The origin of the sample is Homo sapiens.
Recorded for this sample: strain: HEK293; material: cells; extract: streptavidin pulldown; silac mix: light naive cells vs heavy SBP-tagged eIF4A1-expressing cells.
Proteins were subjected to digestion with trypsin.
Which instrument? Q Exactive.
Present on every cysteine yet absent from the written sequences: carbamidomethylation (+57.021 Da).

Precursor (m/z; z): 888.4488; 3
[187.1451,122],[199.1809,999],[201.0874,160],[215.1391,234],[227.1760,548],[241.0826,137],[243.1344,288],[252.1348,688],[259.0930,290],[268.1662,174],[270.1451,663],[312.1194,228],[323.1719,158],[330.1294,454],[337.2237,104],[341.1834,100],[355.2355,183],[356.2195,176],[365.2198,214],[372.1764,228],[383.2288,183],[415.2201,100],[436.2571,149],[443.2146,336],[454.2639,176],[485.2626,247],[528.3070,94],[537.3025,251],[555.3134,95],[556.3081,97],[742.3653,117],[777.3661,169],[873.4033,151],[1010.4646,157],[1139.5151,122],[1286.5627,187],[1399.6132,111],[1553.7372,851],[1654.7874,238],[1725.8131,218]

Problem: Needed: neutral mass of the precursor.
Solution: 2662.325 Da, which is the difference m/z − 1.00728 multiplied by 3.

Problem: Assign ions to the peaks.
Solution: 243.13: y4^2 | 742.37: y6 +EQ | 873.40: y7 +M | 1010.46: y8 +H | 1139.52: y9 +E | 1286.56: y10 +F | 1553.74: y13 +PAV | 777.37: y13^2 | 1654.79: y14 +T | 1725.81: y15 +A | 227.18: b2 +II | 356.22: b3 +E | 485.26: b4 +E | 556.31: b5 +A | 199.18: a2 | 528.31: a5 | 187.15: internal TI-CO | 201.09: internal EA | 215.14: internal TI | 241.08: internal EE-H2O | 252.13: internal PAT-H2O | 259.09: internal EE | 268.17: internal PAV | 270.15: internal PAT | 312.12: internal EEA-H2O | 330.13: internal EEA | 341.18: internal APAT | 372.18: internal IEE | 383.23: internal PATI | 443.21: internal IEEA | 454.26: internal PATIA | 555.31: internal PATIAT

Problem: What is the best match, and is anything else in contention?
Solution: IIEEAPATIATPAVFEHMEQCAVK(+8.01)
How sure: 99%